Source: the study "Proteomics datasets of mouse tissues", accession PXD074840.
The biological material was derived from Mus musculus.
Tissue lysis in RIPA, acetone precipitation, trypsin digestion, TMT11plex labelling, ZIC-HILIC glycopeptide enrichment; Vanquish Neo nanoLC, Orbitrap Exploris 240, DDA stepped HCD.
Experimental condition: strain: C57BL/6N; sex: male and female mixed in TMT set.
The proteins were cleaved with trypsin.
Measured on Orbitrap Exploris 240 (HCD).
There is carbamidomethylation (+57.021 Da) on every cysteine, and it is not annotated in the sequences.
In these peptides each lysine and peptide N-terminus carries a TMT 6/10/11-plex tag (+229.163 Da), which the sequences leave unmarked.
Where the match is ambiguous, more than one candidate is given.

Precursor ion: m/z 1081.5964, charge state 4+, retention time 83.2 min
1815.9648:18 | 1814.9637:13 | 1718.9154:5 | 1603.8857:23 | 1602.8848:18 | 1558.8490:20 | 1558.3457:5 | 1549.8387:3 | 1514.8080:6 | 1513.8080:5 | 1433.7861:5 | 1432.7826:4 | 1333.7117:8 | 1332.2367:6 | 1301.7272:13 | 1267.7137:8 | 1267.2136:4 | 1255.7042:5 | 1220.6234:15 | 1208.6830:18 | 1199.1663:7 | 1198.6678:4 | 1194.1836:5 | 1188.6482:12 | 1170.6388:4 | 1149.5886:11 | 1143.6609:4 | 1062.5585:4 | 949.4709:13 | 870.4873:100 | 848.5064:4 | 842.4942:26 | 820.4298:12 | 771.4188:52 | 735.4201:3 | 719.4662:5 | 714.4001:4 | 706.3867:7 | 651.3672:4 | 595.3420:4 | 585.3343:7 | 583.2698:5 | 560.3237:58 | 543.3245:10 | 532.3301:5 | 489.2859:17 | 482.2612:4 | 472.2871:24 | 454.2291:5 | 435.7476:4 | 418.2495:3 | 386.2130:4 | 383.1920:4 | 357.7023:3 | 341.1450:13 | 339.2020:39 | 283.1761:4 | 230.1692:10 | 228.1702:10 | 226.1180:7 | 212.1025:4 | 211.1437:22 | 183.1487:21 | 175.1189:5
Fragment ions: {"175.1189": "y1 +R", "472.2871": "y4 +PLS", "543.3245": "y5 +A", "706.3867": "y6 +Y", "820.4298": "y7 +N", "949.4709": "y8 +E", "1062.5585": "y9 +L", "1149.5886": "y10 +S", "1220.6234": "y11 +A", "1333.7117": "y12 +I", "1432.7826": "y13 +V", "1602.8848": "y15 +GL", "1814.9637": "y17 +PN[Deamidated]", "1267.2136": "y21^2", "1558.3457": "y26^2", "418.2495": "b2 +TS", "489.2859": "b3 +A", "560.3237": "b4 +A", "714.4001": "b6 +PG", "771.4188": "b7 +G", "870.4873": "b8 +V", "1208.6830": "b11 +PLQ", "1433.7861": "b13 +PQ", "1198.6678": "b19^2", "1549.8387": "y26-NH3^2", "1718.9154": "y29-NH3^2", "532.3301": "a4", "842.4942": "a8", "183.1487": "internal PL-CO", "211.1437": "internal PL", "212.1025": "internal PGG", "226.1180": "internal QP", "339.2020": "internal PLQ", "341.1450": "internal PQD", "383.1920": "internal LPN[Deamidated]G", "454.2291": "internal PQDL", "482.2612": "internal PN[Deamidated]GLV", "583.2698": "internal PQDLE", "595.3420": "internal PN[Deamidated]GLVI", "719.4662": "internal FTKL", "735.4201": "internal EFTK", "230.1692": "intact tag", "1199.1663": "b19^2 M+1", "1267.7137": "y21^2 M+1", "1603.8857": "y15 M+1", "1815.9648": "y17 M+1"}
Proposed sequence: TSAAPGGVPLQPQDLEFTKLPN[Deamidated]GLVIASLENYAPLSR
Estimated confidence: confident
Alternative assignments: n/a
Molecular formula: C190[13C]8H318N46[15N]2O59; Calculated mass: 4322.3568 Da; Precursor mass error: -0.1 ppm; Share of listed intensity explained: 84%; Bond coverage: 23 of 36; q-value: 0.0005; Protein match: Cytochrome b-c1 complex subunit 2, mitochondrial (Uqcrc2, Q9DB77); Protein's organism: Mus musculus